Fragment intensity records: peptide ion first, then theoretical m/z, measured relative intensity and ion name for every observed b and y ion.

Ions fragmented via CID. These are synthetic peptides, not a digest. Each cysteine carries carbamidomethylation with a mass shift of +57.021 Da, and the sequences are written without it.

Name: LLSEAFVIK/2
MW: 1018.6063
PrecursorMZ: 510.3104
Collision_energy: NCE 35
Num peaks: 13
227.175 24 b(2)
260.197 2 y(2)
314.207 2 b(3)
359.265 1 y(3)
397.226 2 y(7)++
443.250 1 b(4)
453.768 1 y(8)++
577.371 4 y(5)
706.413 4 y(6)
760.424 1 b(7)
793.445 100 y(7)
873.508 2 b(8)
906.529 3 y(8)

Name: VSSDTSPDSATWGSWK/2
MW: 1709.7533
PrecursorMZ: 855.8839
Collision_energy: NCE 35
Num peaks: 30
333.192 2 y(2)
389.167 2 b(4)
420.224 3 y(3)
477.246 13 y(4)
490.214 4 b(5)
567.764 2 y(10)++
577.246 11 b(6)
611.280 1 y(11)++
661.804 2 y(12)++
663.325 12 y(5)
674.299 2 b(7)
762.834 11 y(14)++
764.373 15 y(6)
789.326 3 b(8)
806.350 4 y(15)++
835.410 6 y(7)
876.358 2 b(9)
922.442 9 y(8)
947.395 6 b(10)
1037.469 4 y(9)
1048.443 4 b(11)
1134.521 100 y(10)
1221.553 27 y(11)
1234.522 6 b(12)
1291.544 1 b(13)
1322.601 9 y(12)
1378.576 3 b(14)
1437.628 3 y(13)
1524.660 1 y(14)
1564.655 2 b(15)

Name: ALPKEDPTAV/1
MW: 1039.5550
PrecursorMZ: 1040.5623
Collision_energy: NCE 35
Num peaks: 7
387.224 3 y(4)
539.319 7 b(5)
654.346 44 b(6)
751.398 1 b(7)
852.446 4 b(8)
856.441 100 y(8)
923.483 29 b(9)

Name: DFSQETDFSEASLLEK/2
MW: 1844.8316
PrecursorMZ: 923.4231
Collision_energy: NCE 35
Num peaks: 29
276.155 3 y(2)
350.135 2 b(3)
389.239 14 y(3)
478.193 4 b(4)
502.324 20 y(4)
589.356 39 y(5)
607.236 27 b(5)
660.393 31 y(6)
708.284 21 b(6)
748.859 10 y(13)++
789.435 27 y(7)
792.375 58 y(14)++
823.310 17 b(7)
865.910 4 y(15)++
876.467 83 y(8)
970.379 39 b(8)
1023.536 45 y(9)
1057.411 15 b(9)
1138.563 62 y(10)
1186.453 12 b(10)
1239.610 100 y(11)
1257.491 20 b(11)
1344.523 17 b(12)
1368.653 47 y(12)
1457.607 12 b(13)
1496.712 4 y(13)
1570.691 19 b(14)
1583.744 4 y(14)
1699.733 18 b(15)

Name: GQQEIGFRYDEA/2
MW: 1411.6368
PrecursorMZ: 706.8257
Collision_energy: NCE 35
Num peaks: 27
219.098 2 y(2)
314.146 4 b(3)
334.124 3 y(3)
400.682 2 y(6)++
429.193 3 y(7)++
443.188 12 b(4)
458.735 3 b(8)++
485.735 7 y(8)++
497.188 12 y(4)
540.267 6 b(9)++
550.256 4 y(9)++
556.273 30 b(5)
597.781 26 b(10)++
613.294 12 b(6)
614.286 38 y(10)++
653.289 77 y(5)
662.302 71 b(11)++
678.315 20 y(11)++
760.362 20 b(7)
800.357 24 y(6)
857.379 100 y(7)
916.464 32 b(8)
970.463 36 y(8)
1079.527 13 b(9)
1099.505 17 y(9)
1194.554 20 b(10)
1227.564 13 y(10)

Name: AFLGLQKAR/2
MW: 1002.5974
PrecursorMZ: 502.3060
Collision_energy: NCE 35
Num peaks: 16
175.119 7 y(1)
219.113 26 b(2)
246.156 8 y(2)
308.200 2 y(5)++
332.197 6 b(3)
336.711 22 y(6)++
374.251 14 y(3)
389.218 9 b(4)
393.253 100 y(7)++
466.787 27 y(8)++
615.394 17 y(5)
630.361 3 b(6)
672.415 83 y(6)
758.456 2 b(7)
785.499 39 y(7)
829.493 6 b(8)

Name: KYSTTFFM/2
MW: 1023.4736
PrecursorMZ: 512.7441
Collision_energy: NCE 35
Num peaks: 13
150.058 13 y(1)
292.166 13 b(2)
297.127 50 y(2)
379.198 9 b(3)
438.219 23 b(7)++
444.195 11 y(3)
480.245 8 b(4)
545.243 5 y(4)
581.293 13 b(5)
646.291 4 y(5)
728.361 76 b(6)
733.323 5 y(6)
875.430 100 b(7)

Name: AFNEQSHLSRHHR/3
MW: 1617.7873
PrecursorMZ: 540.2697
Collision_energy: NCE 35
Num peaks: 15
175.119 2 y(1)
219.113 5 b(2)
346.689 2 y(5)++
403.231 4 y(6)++
449.237 1 y(3)
462.198 7 b(4)
471.760 5 y(7)++
507.736 3 b(9)++
515.276 11 y(8)++
579.305 18 y(9)++
643.827 20 y(10)++
692.370 11 y(5)
700.848 100 y(11)++
722.845 8 b(12)++
774.382 4 y(12)++

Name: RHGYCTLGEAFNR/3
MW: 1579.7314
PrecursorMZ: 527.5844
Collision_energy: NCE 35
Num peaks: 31
175.119 3 y(1)
257.630 2 b(4)++
289.162 6 y(2)
294.167 4 b(2)
318.659 1 y(5)++
337.645 11 b(5)++
347.169 6 y(6)++
351.189 2 b(3)
388.169 21 b(6)++
403.711 3 y(7)++
436.230 77 y(3)
444.711 67 b(7)++
454.235 4 y(8)++
473.222 28 b(8)++
507.267 31 y(4)
514.252 9 b(4)
537.743 38 b(9)++
573.261 41 b(10)++
615.782 10 y(10)++
636.310 19 y(5)
644.293 6 y(11)++
646.796 8 b(11)++
674.283 5 b(5)
693.331 100 y(6)
703.817 6 b(12)++
712.822 4 y(12)++
775.330 13 b(6)
806.416 9 y(7)
888.414 7 b(7)
907.463 7 y(8)
945.436 2 b(8)

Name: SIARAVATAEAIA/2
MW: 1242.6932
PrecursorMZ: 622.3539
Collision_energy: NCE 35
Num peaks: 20
203.139 1 y(2)
403.219 2 y(4)
428.262 1 b(4)
474.256 2 y(5)
485.769 7 b(10)++
499.299 3 b(5)
521.288 43 b(11)++
522.296 19 y(11)++
575.304 3 y(6)
577.830 100 b(12)++
578.838 42 y(12)++
598.367 6 b(6)
646.341 3 y(7)
669.404 4 b(7)
745.409 1 y(8)
770.452 4 b(8)
841.489 6 b(9)
970.532 5 b(10)
1041.569 20 b(11)
1043.584 1 y(11)

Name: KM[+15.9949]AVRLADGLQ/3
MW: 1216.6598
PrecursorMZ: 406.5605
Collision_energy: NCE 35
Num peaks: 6
147.076 38 y(1)
451.250 4 b(8)++
479.761 62 b(9)++
536.303 100 b(10)++
545.290 24 y(10)++
602.344 2 b(5)

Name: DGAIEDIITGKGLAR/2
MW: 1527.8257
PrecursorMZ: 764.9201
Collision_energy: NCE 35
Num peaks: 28
244.093 11 b(3)
246.156 2 y(2)
357.177 9 b(4)
359.240 4 y(3)
416.262 25 y(4)
486.219 6 b(5)
522.314 10 y(10)++
544.357 9 y(5)
585.804 2 b(12)++
586.835 25 y(11)++
601.246 67 b(6)
642.346 2 b(13)++
643.377 40 y(12)++
678.896 13 y(13)++
702.426 73 y(7)
707.407 100 y(14)++
714.330 26 b(7)
815.510 84 y(8)
827.415 11 b(8)
928.462 51 b(9)
985.484 2 b(10)
1043.621 50 y(10)
1113.579 2 b(11)
1170.600 2 b(12)
1172.663 48 y(11)
1283.684 4 b(13)
1285.747 4 y(12)
1354.721 3 b(14)